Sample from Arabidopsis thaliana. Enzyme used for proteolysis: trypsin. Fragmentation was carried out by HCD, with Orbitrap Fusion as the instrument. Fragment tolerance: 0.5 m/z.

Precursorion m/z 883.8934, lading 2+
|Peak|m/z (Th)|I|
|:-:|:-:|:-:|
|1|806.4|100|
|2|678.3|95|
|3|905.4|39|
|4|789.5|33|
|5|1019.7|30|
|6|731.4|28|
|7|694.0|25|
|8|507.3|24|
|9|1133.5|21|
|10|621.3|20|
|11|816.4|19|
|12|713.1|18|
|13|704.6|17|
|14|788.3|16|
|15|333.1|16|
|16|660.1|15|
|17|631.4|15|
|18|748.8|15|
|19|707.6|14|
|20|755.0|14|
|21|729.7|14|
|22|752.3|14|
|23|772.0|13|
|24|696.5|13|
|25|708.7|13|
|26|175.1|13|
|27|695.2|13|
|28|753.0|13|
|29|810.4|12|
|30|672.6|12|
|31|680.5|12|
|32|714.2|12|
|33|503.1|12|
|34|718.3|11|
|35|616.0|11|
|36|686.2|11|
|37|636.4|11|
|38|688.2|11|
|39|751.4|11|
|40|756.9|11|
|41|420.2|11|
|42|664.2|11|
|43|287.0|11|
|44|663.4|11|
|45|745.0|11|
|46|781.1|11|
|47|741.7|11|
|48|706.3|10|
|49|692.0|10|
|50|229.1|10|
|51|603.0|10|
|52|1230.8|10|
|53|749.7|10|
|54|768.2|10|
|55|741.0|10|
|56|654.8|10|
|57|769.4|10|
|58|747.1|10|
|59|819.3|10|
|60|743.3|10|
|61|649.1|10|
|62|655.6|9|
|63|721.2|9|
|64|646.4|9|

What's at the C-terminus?
Residue: arginine (R).

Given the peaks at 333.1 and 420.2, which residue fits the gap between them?
The distance between the peaks is 87.1, which fits the residue mass of serine (S), 87.0.

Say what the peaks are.
175.1 (y1), 333.1 (y3), 420.2 (y4), 507.3 (y5), 621.3 (y6), 678.3 (y7), 806.4 (y8), 905.4 (y9), 1133.5 (y11), 810.4 (y17++), 788.3 (y8-H2O), 503.1 (b6-NH3)

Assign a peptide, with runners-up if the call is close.
FSGGGNNNNVQGNSSGTR (firm, 99%)

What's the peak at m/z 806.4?
Ion: y8. m/z: 806.4. Corresponds to the last 8 residues (QGNSSGTR), charge 1+.

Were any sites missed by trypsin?
None present.

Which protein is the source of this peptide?
Transcription factor SPATULA (SPT, Q9FUA4), residues 132 to 149; it is shared, with other genes numbering 3.

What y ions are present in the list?
y1, y3, y4, y5, y6, y7, y8, y9, y11 and y17.